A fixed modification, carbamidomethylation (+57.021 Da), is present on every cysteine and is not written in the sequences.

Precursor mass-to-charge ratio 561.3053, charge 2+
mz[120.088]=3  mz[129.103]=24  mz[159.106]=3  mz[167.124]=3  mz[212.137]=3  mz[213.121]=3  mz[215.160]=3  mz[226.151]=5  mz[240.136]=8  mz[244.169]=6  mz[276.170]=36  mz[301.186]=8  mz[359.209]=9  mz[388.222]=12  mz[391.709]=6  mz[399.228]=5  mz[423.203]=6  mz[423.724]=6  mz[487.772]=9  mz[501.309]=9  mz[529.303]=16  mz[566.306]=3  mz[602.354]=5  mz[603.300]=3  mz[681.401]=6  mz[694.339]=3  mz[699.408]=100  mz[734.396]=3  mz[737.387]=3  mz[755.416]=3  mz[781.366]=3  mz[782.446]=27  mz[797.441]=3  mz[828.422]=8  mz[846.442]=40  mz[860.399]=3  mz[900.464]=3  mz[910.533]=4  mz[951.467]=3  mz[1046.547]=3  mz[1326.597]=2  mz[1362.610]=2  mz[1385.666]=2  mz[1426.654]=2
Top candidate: FKM[Oxidation]PTISGPK
Conf.: 0.50
Runners-up: FKM[Oxidation]PTLSGPK, probability 0.50
The sequence fits with Ile and with Leu.
Neutral mass: 1120.596 Da
Ions assigned for the first candidate: y7 699.408, y8 846.442, b2 276.170, y8-64 782.446, y1-18 129.103, y4 388.222, b3-64 359.209, y9^2 487.772, y5 501.309, y3 301.186, y8-18 828.422, y8^2 423.724, y2 244.169, b3 423.203, y7-18 681.401, PTIS internal 399.228, y6 602.354, b5-18 603.300, b6 734.396

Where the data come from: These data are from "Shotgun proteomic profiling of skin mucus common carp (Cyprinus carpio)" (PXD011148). Material from Cyprinus carpio was analysed. Conditions of this sample: material: skin mucus; treatment: non-exposed control; group: non-exposed control. Peptides were generated by digestion with trypsin. Spectrometer: TripleTOF 5600.